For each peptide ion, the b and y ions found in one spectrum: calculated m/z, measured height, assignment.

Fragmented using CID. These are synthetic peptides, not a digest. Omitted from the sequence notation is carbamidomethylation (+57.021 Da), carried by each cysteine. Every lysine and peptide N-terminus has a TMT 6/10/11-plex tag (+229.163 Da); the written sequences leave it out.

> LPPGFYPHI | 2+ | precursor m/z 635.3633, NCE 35
269.161 | 13 <y2>
343.254 | 23 <b1>
366.214 | 39 <y3>
367.187 | 7 <y6++>
440.307 | 2 <b2>
464.240 | 4 <y8++>
529.277 | 5 <y4>
537.360 | 1 <b3>
569.816 | 56 <b8++>
594.381 | 7 <b4>
676.345 | 1 <y5>
733.367 | 2 <y6>
741.450 | 25 <b5>
830.420 | 2 <y7>
904.513 | 100 <b6>
927.472 | 39 <y8>
1001.566 | 4 <b7>

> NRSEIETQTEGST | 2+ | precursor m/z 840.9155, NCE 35
344.213 | 3 <b1>
393.162 | 2 <y4>
479.761 | 11 <b6++>
494.209 | 4 <y5>
500.314 | 3 <b2>
530.285 | 3 <b7++>
587.346 | 3 <b3>
594.315 | 23 <b8++>
622.268 | 11 <y6>
644.838 | 25 <b9++>
669.313 | 3 <y12++>
709.360 | 100 <b10++>
716.389 | 23 <b4>
723.316 | 5 <y7>
737.870 | 60 <b11++>
781.386 | 77 <b12++>
829.473 | 10 <b5>
958.516 | 30 <b6>
1059.563 | 5 <b7>
1187.622 | 15 <b8>
1288.669 | 4 <b9>
1337.618 | 2 <y12>
1417.712 | 4 <b10>
1474.734 | 2 <b11>

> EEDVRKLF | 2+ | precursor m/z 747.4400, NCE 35
359.213 | 8 <b1>
446.303 | 40 <y5++>
488.255 | 10 <b2>
503.816 | 8 <y6++>
568.337 | 21 <y7++>
603.282 | 100 <b3>
608.359 | 15 <b6++>
636.428 | 13 <y3>
664.901 | 29 <b7++>
702.351 | 6 <b4>
792.529 | 4 <y4>
858.452 | 6 <b5>
891.598 | 97 <y5>
1006.625 | 10 <y6>
1135.667 | 5 <y7>

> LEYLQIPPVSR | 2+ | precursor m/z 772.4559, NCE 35
262.151 | 2 <y2>
343.254 | 18 <b1>
398.737 | 4 <y7++>
458.272 | 6 <y4>
472.297 | 36 <b2>
555.325 | 100 <y5>
635.360 | 27 <b3>
668.409 | 23 <y6>
748.444 | 30 <b4>
796.468 | 18 <y7>
876.503 | 83 <b5>
909.552 | 21 <y8>
989.587 | 96 <b6>
1072.615 | 37 <y9>
1086.640 | 2 <b7>
1183.692 | 3 <b8>
1201.658 | 30 <y10>
1282.761 | 2 <b9>
1369.793 | 5 <b10>

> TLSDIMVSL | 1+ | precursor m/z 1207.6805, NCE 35
444.302 | 3 <b2>
531.334 | 3 <b3>
646.361 | 43 <b4>
759.445 | 38 <b5>
890.485 | 67 <b6>
989.554 | 100 <b7>
1076.586 | 50 <b8>

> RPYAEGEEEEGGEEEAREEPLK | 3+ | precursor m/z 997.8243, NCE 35
376.276 | 12 <y1>
386.271 | 12 <b1>
536.322 | 24 <y7++>
586.413 | 29 <y3>
600.843 | 12 <y8++>
645.812 | 6 <b9++>
665.364 | 18 <y9++>
715.455 | 6 <y4>
729.885 | 6 <y10++>
786.907 | 47 <y12++>
844.498 | 24 <y5>
846.467 | 24 <b5>
851.428 | 24 <y13++>
896.397 | 12 <b14++>
903.489 | 12 <b6>
915.950 | 24 <y14++>
960.918 | 12 <b15++>
980.471 | 35 <y15++>
1032.531 | 6 <b7>
1073.503 | 29 <y17++>
1074.488 | 18 <b17++>
1139.009 | 12 <b18++>
1161.574 | 12 <b8>
1173.543 | 12 <y19++>
1203.530 | 41 <b19++>
1290.616 | 12 <b9>
1303.601 | 100 <y21++>
1308.599 | 12 <b21++>
1419.659 | 29 <b10>
1662.745 | 12 <b13>
1791.787 | 6 <b14>
1920.830 | 6 <b15>